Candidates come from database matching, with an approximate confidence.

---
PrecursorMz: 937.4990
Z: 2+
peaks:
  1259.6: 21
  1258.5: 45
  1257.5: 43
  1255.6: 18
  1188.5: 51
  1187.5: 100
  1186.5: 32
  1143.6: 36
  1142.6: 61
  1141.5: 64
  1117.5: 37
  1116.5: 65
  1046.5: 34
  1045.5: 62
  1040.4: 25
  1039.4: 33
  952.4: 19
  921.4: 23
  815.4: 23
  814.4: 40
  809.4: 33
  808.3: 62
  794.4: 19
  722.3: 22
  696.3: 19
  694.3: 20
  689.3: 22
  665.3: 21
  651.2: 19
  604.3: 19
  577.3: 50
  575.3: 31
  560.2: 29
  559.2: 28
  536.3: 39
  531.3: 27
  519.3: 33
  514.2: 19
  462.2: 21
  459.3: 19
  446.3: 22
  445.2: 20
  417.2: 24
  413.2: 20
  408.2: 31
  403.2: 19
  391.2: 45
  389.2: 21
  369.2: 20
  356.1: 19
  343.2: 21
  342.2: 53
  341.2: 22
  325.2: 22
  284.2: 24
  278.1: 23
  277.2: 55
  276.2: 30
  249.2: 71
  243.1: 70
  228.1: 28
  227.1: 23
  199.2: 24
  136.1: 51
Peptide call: AGTYNLLPTEPLSAIADK
Estimated probability: 0.60
Observed mass: 1872.983 Da
Assigned peaks: immonium Y at 136.1; y(4) at 446.3; y(6) at 604.3; y(8) at 814.4; y(8) isotope at 815.4; y(11) at 1141.5

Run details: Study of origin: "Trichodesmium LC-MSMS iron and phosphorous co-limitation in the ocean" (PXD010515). The specimen is from Trichodesmium erythraeum IMS101. Recorded for this sample: strain: IMS101. Enzyme used for proteolysis: trypsin. The experiment used Orbitrap Fusion as its mass spectrometer. Fragment masses are of low resolution, good to about 0.5 m/z.